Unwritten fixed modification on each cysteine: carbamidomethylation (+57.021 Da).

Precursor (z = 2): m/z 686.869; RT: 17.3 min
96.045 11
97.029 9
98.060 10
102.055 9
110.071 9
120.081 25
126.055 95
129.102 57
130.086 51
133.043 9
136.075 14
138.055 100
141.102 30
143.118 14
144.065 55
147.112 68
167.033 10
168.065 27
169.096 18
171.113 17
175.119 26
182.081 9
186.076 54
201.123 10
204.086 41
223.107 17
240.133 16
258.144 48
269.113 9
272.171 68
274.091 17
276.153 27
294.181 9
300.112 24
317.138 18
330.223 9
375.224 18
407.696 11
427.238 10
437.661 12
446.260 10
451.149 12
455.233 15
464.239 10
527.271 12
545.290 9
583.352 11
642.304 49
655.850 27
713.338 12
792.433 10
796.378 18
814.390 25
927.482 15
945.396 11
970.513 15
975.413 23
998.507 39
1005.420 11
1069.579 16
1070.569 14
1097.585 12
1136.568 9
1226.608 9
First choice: CRPIN(+0.98)ATLAVEK
Probability: 0.99
Formula: C58H101N17O19S | Calculated monoisotopic mass: 1371.7180 Da | Share of listed intensity explained: 40% | Bond coverage: 9 of 11
Peak assignments: y1 at 147.112 | y2 at 276.153 | y3 at 375.224 | y4 at 446.260 | b2 at 317.138 | b4 at 527.271 | b5 at 642.304 | b6 at 713.338 | b7 at 814.390 | b7++ at 407.696 | b8 at 927.482 | b8++ at 464.239 | b9 at 998.507 | b10 at 1097.585 | b11 at 1226.608 | y1-H2O at 129.102 | y1-NH3 at 130.086 | y2-H2O at 258.144 | b2-NH3 at 300.112 | b7-H2O at 796.378 | b8-H2O++ at 455.233 | a1 at 133.043 | a9 at 970.513 | a10 at 1069.579 | imm(E) at 102.055

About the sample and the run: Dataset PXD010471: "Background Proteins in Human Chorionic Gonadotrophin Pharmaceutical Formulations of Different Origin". The sample derives from Homo sapiens. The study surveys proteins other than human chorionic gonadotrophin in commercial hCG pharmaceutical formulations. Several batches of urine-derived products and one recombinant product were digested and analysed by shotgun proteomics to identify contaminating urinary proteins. The protein sample was treated with trypsin for digestion. Setup: Q Exactive, HCD.